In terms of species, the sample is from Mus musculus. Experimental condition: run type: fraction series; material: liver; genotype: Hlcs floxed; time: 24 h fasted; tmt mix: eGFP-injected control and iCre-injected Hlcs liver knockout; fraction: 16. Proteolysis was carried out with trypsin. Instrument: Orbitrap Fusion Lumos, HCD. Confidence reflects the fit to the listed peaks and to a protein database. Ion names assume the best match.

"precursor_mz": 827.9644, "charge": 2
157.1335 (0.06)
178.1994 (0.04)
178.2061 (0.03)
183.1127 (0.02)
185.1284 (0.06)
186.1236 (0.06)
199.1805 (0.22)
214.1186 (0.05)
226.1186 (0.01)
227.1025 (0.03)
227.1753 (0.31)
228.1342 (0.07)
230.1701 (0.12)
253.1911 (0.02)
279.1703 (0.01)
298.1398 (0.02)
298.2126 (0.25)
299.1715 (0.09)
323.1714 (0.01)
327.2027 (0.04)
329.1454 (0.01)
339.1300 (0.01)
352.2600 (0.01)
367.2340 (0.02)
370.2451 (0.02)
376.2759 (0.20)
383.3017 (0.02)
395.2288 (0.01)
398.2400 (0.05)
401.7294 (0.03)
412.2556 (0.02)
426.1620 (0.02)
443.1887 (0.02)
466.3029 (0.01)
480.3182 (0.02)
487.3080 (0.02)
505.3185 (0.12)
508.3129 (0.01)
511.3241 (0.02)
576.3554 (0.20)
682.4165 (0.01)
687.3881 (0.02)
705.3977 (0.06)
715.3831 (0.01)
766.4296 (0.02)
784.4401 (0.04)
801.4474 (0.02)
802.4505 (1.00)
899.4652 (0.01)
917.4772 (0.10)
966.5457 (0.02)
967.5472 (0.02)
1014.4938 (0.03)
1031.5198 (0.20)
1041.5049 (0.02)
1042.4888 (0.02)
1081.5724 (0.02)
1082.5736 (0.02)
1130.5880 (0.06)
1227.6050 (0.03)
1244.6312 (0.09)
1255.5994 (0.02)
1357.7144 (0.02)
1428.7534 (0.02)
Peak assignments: y5 802.4505, b2 227.1753, b3 298.2126, a2 199.1805, y3 576.3554, y1 376.2759, y7 1031.5198, y2 505.3185, tag ion 230.1701, y6 917.4772, y9 1244.6312, int. AIN 299.1715, int. IN 228.1342, int. IA-28 157.1335, int. NV-28 186.1236, int. IA 185.1284, y4 705.3977, y8 1130.5880, int. AINV 398.2400, int. NV 214.1186, y5-18 784.4401, int. INV 327.2027, y7-17 1014.4938, y9-17 1227.6050, int. PE 227.1025, int. IAIN 412.2556, y4-18 687.3881, int. PEA 298.1398, y10 1357.7144, y11 1428.7534, y2-18 487.3080, int. NVND 443.1887, b5-17 508.3129, y6-18 899.4652, int. VND 329.1454
Possible sequences:
1. IIAINVNDPEAEK(+229.16)	very high
Modified residues: a TMT 6/10/11-plex tag on K13
Formula: C70[13C]4H124N17[15N]O24
Monoisotopic mass: 1653.9140 Da
Explained intensity: 88%
Bond coverage: 11 of 12
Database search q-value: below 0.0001
Protein's organism: Mus musculus
Order not shown by the fragments: none